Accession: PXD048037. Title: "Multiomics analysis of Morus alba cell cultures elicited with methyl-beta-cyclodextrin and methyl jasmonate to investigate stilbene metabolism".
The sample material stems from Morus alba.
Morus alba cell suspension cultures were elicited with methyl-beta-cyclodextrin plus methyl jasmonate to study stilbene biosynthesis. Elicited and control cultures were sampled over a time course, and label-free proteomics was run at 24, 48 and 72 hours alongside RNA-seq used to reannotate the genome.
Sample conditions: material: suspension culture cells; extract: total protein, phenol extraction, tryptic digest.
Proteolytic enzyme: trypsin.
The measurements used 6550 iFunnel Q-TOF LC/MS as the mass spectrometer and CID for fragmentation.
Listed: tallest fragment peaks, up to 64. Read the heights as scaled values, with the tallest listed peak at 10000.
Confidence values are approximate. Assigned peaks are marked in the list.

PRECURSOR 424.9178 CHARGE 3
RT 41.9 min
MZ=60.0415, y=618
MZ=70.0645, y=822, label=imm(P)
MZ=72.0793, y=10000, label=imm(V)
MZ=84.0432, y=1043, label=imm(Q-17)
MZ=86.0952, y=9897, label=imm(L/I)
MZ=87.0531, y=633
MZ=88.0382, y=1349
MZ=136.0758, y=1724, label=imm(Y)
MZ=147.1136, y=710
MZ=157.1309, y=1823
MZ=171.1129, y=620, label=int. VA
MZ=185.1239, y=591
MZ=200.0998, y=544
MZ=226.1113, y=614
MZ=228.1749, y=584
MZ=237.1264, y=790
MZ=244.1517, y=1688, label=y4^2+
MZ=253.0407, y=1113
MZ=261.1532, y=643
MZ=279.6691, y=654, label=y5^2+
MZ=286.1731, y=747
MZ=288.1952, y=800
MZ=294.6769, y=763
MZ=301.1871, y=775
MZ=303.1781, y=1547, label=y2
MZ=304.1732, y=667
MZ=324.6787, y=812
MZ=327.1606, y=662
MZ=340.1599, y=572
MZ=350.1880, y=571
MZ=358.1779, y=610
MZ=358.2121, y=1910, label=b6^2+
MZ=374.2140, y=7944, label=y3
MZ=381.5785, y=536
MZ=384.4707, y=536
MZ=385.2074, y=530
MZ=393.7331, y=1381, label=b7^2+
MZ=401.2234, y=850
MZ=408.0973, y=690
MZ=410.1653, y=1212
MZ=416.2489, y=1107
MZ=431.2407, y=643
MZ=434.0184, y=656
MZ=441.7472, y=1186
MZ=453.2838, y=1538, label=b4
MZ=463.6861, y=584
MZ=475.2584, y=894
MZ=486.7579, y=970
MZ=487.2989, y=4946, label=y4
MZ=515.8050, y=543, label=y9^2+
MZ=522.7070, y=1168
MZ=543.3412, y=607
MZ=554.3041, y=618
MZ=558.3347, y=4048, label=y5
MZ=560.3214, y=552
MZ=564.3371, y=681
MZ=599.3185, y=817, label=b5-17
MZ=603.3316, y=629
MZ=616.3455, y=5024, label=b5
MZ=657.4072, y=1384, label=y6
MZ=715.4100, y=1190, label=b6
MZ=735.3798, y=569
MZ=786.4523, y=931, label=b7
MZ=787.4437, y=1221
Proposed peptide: NKPLYVALAQR
Estimated probability: 99%
Modified residues: none
Share of listed intensity explained: 64%
Bond coverage: 7 of 10
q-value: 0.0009
From protein: Polyadenylate-binding protein (L484_002253, W9SEC5)
Residues: 377-387